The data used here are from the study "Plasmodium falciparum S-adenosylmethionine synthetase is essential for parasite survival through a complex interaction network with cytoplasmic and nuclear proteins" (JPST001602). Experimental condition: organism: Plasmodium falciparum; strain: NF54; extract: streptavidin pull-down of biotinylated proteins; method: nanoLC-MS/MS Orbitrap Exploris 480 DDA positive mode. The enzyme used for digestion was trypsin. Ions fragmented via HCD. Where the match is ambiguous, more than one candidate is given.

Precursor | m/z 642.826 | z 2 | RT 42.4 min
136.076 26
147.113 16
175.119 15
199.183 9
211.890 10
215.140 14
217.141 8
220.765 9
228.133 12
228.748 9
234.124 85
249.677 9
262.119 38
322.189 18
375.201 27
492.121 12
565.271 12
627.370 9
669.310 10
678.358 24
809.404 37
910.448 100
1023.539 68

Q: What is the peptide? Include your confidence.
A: NFLTMLNEFR
Match probability: 99%

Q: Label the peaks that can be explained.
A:
* 175.12 = y1
* 215.14 = int LT
* 228.13 = int LN
* 234.12 = a2
* 262.12 = b2
* 322.19 = y2
* 375.20 = b3
* 565.27 = y4
* 678.36 = y5
* 809.40 = y6
* 910.45 = y7
* 1023.54 = y8

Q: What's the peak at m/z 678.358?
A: The ion y5 gives the peak at m/z 678.358; it corresponds to the last 5 residues (LNEFR), charge 1+.

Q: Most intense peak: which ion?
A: The signal at m/z 910.448 is annotated y7: the last 7 residues (TMLNEFR), charge 1+.

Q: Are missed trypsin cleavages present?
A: Zero.